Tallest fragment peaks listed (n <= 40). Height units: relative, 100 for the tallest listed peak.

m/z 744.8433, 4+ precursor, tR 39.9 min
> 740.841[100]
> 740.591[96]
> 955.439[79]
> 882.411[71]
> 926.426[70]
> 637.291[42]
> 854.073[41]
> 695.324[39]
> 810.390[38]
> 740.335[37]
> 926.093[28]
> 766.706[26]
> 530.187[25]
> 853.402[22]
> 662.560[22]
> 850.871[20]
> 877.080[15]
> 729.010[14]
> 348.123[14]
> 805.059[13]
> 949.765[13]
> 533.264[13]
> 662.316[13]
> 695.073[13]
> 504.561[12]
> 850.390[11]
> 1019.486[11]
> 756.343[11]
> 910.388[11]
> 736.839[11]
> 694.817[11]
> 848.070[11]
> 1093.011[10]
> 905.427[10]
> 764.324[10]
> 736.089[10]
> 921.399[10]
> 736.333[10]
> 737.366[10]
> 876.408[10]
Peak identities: 533.264 y4; 910.388 y7 +FDD; 637.291 y10(2+) +TYV; 756.343 y12(2+) +TH; 504.561 y12(3+); 955.439 y16(2+); 1019.486 y17(2+) +K; 1093.011 y18(2+) +F; 729.010 y18(3+); 766.706 y19(3+) +I; 810.390 y20(3+) +M; 853.402 y21(3+) +E; 882.411 y22(3+) +S; 926.093 y23(3+) +M; 694.817 y23(4+); 949.765 y24(3+) +A; 530.187 b5-18; 740.335 precursor-18(4+); 740.591 precursor-17(4+); 348.123 MSE internal; 695.073 y23(4+) M+1; 695.324 y23(4+) M+2; 740.841 precursor-17(4+) M+1; 926.426 y23(3+) M+1
What it could be:
  EAMSEMIFKPLGMTHTYVFDDDKDR (confidence 99%)
Molecular formula: C130H198N32O42S3 | Error: -2.1 ppm | Explained intensity: 78% | Bonds covered: 13 of 24 | Neutral mass: 2975.344 Da | Order taken from the database: P10-M13, T14-H15, T16-V18, F19-D21, D22-R25

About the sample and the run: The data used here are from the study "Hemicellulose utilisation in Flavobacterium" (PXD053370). The analysed material came from Flavobacterium sp. F52. Experimental condition: strain: DSM2064 (UW101); material: whole cells; medium: minimal A medium with glucose. enzyme=trypsin. The spectra were recorded on Orbitrap Fusion.